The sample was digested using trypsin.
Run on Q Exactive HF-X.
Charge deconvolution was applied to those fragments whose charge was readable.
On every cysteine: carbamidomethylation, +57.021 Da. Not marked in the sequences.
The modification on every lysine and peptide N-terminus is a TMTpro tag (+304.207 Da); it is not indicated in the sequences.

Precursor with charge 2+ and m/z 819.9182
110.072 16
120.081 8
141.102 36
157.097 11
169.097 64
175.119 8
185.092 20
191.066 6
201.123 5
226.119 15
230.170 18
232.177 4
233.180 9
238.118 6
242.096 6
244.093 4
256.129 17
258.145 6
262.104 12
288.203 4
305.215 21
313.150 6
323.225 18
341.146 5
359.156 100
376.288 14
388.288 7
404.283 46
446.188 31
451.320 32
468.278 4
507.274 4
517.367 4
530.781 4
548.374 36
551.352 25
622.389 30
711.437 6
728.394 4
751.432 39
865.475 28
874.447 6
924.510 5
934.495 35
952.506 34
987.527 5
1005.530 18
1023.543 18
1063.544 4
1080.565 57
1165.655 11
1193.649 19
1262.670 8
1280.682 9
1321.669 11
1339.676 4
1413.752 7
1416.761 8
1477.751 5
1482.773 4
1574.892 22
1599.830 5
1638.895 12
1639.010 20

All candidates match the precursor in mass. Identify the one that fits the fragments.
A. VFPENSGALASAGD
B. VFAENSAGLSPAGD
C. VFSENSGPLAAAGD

B, which is VFAENSAGLSPAGD.

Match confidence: almost certain
Annotation:
* 120.081 = imm F
* 141.102 = PA-CO internal
* 157.097 = SP-CO internal
* 169.097 = PA internal
* 185.092 = SP internal
* 191.066 = y2
* 201.123 = LS internal
* 226.119 = PAG internal
* 238.118 = SPA-H2O internal
* 244.093 = y3-H2O
* 256.129 = SPA internal
* 258.145 = GLS internal
* 262.104 = y3
* 305.215 = tag ion
* 313.150 = SPAG internal
* 341.146 = y4-H2O
* 359.156 = y4
* 376.288 = a1
* 404.283 = b1
* 446.188 = y5
* 551.352 = b2
* 622.389 = b3
* 751.432 = b4
* 865.475 = b5
* 924.510 = a6
* 934.495 = b6-H2O
* 952.506 = b6
* 1005.530 = b7-H2O
* 1023.543 = b7
* 1063.544 = b8-NH3
* 1080.565 = b8
* 1165.655 = a9
* 1193.649 = b9
* 1262.670 = b10-H2O
* 1280.682 = b10